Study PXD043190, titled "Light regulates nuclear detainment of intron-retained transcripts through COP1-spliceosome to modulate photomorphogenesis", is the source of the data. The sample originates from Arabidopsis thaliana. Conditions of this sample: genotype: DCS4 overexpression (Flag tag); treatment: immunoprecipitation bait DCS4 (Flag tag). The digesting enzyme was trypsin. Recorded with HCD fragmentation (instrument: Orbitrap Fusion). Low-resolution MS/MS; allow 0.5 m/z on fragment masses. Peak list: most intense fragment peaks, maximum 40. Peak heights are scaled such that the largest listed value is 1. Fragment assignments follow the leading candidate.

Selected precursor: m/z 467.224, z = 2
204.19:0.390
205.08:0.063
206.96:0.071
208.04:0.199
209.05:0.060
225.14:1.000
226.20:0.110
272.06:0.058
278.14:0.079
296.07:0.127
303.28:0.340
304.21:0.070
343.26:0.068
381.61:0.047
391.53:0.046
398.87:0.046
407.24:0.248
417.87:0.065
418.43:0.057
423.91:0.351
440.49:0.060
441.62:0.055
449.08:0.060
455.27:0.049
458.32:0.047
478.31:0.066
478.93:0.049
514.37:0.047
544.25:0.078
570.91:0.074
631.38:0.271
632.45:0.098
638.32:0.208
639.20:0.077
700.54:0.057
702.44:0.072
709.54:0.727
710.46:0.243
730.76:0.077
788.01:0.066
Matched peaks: 204.19 [y2], 303.28 [y3], 638.32 [y6], 709.54 [y7], 423.91 [y8^2+], 225.14 [b2], 296.07 [b3], 631.38 [b6], 208.04 [b2-17], 278.14 [b3-18], 458.32 [parent-18^2+], 632.45 [b6 iso1], 639.20 [y6 iso1], 710.46 [y7 iso1]
Possible identities:
  SHAGYDVGK [firm, 99%]
Elemental formula: C40H60N12O14 | Calculated mass: 932.4352 Da | Backbone bonds with an ion: 5 of 8 | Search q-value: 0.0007 | Residues whose order the peaks leave open: G4-D6, G8-K9